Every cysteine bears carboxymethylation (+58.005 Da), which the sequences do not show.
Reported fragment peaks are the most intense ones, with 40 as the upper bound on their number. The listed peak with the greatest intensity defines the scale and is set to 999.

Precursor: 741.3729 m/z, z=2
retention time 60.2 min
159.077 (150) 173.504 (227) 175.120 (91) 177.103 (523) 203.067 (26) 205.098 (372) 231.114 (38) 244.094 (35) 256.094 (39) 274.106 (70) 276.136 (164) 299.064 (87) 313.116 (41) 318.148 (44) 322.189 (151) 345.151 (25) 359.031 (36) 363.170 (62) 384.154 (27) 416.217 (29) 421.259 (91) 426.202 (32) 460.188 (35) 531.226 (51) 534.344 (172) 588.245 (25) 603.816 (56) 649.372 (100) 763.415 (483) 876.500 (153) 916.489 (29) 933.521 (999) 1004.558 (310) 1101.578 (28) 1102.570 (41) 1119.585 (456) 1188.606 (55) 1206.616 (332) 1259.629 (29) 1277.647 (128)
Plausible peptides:
* GFASDAGINDLVFR [0.99]
Modifications: none | Chemical formula: C66H100N18O21 | Error: +0.1 ppm | Explained intensity: 89% | Cleavages seen: 12 of 13 | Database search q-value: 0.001 | Source protein: Uncharacterized protein (MEDL_48358, A0A8S3TQ41) | Protein positions: 1274-1287 | Taxon: Mytilus edulis | Precursor neutral mass: 1480.731 Da | Order taken from the database: G1-F2
Assignments: 159.077 int. AS, 175.120 y1, 177.103 a2, 203.067 int. SD, 205.098 b2, 244.094 int. DAG, 256.094 int. ASD-H2O, 274.106 int. ASD, 276.136 b3, 322.189 y2, 363.170 b4, 421.259 y3, 460.188 b5-H2O, 531.226 b6-H2O, 534.344 y4, 588.245 b7-H2O, 603.816 y11^2, 649.372 y5, 763.415 y6, 876.500 y7, 916.489 y8-NH3, 933.521 y8, 1004.558 y9, 1101.578 y10-H2O, 1119.585 y10, 1188.606 y11-H2O, 1206.616 y11, 1277.647 y12

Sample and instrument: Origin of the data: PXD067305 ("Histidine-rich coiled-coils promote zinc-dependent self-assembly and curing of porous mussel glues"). This sample is of Mytilus edulis origin. enzyme=trypsin. Run on Orbitrap Fusion.